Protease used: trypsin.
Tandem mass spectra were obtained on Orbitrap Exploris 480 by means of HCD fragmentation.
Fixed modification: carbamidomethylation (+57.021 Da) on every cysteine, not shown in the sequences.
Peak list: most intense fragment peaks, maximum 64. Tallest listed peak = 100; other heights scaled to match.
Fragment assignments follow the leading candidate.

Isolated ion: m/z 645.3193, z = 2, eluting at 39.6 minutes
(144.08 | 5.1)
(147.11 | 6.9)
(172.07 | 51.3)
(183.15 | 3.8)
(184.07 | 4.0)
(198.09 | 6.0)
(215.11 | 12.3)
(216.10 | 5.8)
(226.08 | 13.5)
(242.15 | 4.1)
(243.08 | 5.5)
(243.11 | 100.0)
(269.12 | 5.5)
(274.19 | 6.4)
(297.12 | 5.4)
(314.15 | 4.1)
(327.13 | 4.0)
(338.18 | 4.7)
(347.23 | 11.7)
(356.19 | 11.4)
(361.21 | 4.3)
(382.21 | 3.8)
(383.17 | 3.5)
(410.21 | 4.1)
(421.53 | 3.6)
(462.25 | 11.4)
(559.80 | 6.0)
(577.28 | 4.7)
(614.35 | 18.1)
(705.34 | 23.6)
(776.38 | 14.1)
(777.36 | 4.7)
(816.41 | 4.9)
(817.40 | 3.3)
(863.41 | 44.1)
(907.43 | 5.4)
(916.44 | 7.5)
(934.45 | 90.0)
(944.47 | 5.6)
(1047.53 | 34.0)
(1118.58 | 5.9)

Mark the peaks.
a2 (144.08), y1 (147.11), b2 (172.07), internal-SAG-H2O (198.09), a3 (215.11), internal-SAG (216.10), b3-NH3 (226.08), internal-GAI (242.15), b3 (243.11), b4-H2O (338.18), y3 (347.23), b4 (356.19), b5-NH3 (410.21), y4 (462.25), y12++ (559.80), y5 (577.28), y7 (705.34), y8 (776.38), y9 (863.41), y10-H2O (916.44), y10 (934.45), y11 (1047.53), y12 (1118.58)

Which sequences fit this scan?
NGAIASAGADDSIK - 99%